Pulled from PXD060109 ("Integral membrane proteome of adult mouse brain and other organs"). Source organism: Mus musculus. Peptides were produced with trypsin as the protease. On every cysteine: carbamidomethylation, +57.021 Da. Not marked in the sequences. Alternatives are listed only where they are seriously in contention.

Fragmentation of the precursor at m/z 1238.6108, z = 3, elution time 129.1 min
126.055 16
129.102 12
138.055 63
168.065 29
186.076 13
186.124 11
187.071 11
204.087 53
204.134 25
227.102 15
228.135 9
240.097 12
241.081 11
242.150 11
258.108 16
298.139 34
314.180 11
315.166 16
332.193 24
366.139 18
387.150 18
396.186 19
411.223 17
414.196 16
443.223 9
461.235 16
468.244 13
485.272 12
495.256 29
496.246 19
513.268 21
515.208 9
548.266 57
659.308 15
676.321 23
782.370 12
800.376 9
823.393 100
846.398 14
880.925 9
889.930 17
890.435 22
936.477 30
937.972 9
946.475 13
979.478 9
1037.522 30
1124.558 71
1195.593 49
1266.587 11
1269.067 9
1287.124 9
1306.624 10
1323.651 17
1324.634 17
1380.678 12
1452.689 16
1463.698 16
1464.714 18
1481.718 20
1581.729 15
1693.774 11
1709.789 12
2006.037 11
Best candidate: EGLNVSEALQTHTTPEALIQEEQASTIFQSEQGK
Conf.: secure
Other candidates: n/a
PTMs: none | Chemical formula: C158H253N43O60 | Calculated monoisotopic mass: 3712.8068 Da | Matched intensity: 74% | Bonds covered: 22 of 33 | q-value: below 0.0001 | Species: Mus musculus | Observed mass: 3712.811 Da | Stretches of unproven order: E1-G2, L3-N4, S6-A8, L9-T13, P15-A17, G33-K34
Peak annotations: 129.102 y1-H2O, 186.124 y2-H2O, 187.071 b2, 204.134 y2, 227.102 int(PE), 228.135 int(LN), 240.097 int(QE-H2O), 242.150 int(LQ), 258.108 int(QE), 298.139 int(PEA), 314.180 y3-H2O, 315.166 y3-NH3, 332.193 y3, 387.150 int(QEE), 396.186 b4-H2O, 411.223 int(PEAL), 414.196 b4, 443.223 y4-H2O, 461.235 y4, 485.272 a5, 495.256 b5-H2O, 513.268 b5, 515.208 int(QEEQ), 548.266 y5, 676.321 y6, 782.370 b8-H2O, 800.376 b8, 823.393 y7, 846.398 y15-H2O²⁺, 880.925 b17-H2O²⁺, 889.930 b17²⁺, 890.435 b17²⁺ 13C, 936.477 y8, 946.475 b18²⁺, 1037.522 y9, 1124.558 y10, 1195.593 y11, 1287.124 b24-NH3²⁺, 1306.624 y12-NH3, 1323.651 y12, 1380.678 b13, 1452.689 y13, 1463.698 b14-H2O, 1481.718 b14, 1581.729 y14, 1709.789 y15